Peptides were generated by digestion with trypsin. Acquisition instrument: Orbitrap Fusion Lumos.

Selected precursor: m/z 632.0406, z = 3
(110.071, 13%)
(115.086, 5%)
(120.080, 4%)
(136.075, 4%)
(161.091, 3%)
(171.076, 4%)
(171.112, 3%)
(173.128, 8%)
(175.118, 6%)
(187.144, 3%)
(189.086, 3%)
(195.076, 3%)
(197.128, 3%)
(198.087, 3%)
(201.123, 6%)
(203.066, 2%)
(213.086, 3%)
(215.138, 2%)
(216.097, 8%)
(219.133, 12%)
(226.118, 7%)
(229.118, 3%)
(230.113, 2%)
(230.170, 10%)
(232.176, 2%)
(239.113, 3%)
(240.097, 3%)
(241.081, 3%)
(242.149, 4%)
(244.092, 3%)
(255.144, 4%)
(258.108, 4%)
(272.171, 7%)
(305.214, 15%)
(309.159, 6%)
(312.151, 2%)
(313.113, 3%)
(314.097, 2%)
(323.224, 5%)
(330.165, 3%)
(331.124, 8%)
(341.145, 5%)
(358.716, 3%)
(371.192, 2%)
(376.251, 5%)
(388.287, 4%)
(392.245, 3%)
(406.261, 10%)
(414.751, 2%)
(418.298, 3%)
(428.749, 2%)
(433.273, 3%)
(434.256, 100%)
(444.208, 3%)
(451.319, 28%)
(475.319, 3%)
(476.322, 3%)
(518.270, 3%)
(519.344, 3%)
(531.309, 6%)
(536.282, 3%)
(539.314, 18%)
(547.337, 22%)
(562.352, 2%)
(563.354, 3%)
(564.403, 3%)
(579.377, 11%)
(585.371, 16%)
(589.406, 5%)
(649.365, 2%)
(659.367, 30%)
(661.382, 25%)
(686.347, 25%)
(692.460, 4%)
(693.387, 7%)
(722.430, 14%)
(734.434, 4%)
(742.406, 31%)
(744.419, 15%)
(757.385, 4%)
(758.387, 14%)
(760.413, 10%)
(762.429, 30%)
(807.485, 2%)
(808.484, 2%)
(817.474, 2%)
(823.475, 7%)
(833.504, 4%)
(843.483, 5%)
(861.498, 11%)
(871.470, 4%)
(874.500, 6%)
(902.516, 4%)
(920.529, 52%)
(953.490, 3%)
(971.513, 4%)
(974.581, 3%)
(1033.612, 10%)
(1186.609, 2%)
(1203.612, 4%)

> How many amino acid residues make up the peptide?
It contains 14 residues.

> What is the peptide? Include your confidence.
(tmtpro)-EINTVLPTHSIIPR
Reliability: near certain

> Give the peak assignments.
b(1) (434.256), y(8) (920.529), b(4) (762.429), b(3) (661.382), b(2) (547.337), y(5) (585.371), b(4)-H2O (744.419), tag ion (305.214), y(6) (722.430), imm. H (110.071), b(5) (861.498), y(9) (1033.612), a(1) (406.261), int. TV-CO (173.128), int. NT (216.097), y(2) (272.171), y(7) (823.475), int. TV (201.123), y(1) (175.118), b(5)-H2O (843.483), y(8)-H2O (902.516), y(2)-NH3 (255.144), a(4) (734.434), a(5) (833.504), int. NT-H2O (198.087), a(2) (519.344), int. TH (239.113), int. PTHSI (536.282), b(6) (974.581), int. PTHSII (649.365)
Apparently also in the isolation window: (tmtpro)-SFM(ox)ALSQDIQK(tmtpro)/3 at m/z 631.35, with y(1) (451.319), b(2) (539.314), y(2) (579.377), b(3) (686.347), y(3) (692.460), b(4) (757.385), y(4) (807.485)